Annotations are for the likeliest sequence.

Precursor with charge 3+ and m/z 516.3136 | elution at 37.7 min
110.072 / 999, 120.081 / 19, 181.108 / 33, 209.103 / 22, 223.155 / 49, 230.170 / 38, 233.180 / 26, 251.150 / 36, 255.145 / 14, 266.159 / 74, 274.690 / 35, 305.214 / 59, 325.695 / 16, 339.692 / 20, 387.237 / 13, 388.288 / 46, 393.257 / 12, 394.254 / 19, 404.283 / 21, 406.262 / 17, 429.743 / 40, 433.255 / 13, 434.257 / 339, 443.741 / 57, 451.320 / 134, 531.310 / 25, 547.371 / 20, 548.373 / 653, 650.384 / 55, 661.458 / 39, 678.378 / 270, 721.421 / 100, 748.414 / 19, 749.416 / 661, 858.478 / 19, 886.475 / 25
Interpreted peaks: no ion series assigned
Match: unidentified
Precursor neutral mass: 1545.919 Da

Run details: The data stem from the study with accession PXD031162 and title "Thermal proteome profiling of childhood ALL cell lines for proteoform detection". Organism of origin: Homo sapiens. Cells heated 3 min at 8 temperatures (41–63 °C), freeze-thaw lysis, soluble fraction digested with Lys-C/trypsin, TMTpro 16-plex labeled (two cell lines per set), HiRIEF fractionation (pI 3-10), nanoLC C18 on Q Exactive HF, DDA top5 HCD. The sample: material: cells; health: childhood B cell precursor acute lymphoblastic leukemia; extract: soluble protein after heat treatment; fraction: 56. The proteins underwent trypsin digestion. The instrument was Q Exactive HF, and the fragmentation method was HCD.